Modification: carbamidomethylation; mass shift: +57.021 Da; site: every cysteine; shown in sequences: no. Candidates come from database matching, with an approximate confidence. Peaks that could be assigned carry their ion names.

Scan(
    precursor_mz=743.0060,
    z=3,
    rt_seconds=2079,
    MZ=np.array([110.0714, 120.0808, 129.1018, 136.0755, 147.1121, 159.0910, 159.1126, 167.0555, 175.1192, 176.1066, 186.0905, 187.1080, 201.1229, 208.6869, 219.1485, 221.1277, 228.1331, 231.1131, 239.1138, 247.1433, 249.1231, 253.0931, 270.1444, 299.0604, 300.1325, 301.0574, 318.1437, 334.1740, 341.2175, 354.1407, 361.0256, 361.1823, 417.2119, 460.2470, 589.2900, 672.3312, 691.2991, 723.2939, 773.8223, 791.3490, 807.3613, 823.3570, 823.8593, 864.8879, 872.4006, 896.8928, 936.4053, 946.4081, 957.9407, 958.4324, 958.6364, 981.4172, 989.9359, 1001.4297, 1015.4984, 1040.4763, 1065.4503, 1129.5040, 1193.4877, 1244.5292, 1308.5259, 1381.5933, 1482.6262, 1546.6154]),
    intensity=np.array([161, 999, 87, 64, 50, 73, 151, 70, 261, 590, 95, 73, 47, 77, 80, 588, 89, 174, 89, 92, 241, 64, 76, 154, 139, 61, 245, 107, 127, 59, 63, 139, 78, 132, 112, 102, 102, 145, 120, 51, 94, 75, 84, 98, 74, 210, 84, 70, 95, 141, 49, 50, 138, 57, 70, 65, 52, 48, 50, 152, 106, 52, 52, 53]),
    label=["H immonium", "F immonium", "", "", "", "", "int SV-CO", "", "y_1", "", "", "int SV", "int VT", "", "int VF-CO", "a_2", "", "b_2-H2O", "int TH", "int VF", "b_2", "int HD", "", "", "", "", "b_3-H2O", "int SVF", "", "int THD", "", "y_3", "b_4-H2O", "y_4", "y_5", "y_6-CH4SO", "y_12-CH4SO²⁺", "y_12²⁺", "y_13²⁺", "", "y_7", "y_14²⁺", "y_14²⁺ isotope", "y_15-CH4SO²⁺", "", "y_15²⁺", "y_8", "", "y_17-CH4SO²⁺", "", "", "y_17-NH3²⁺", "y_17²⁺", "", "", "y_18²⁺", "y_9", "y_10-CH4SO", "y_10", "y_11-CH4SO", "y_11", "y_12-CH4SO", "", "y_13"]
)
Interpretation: FTSVFVTHDQEEAM[Oxidation]EVADR [0.99]
Theoretical neutral mass: 2225.9899 Da
Precursor error: +2.8 ppm

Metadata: Digestion: trypsin. Acquisition: HCD on Q Exactive.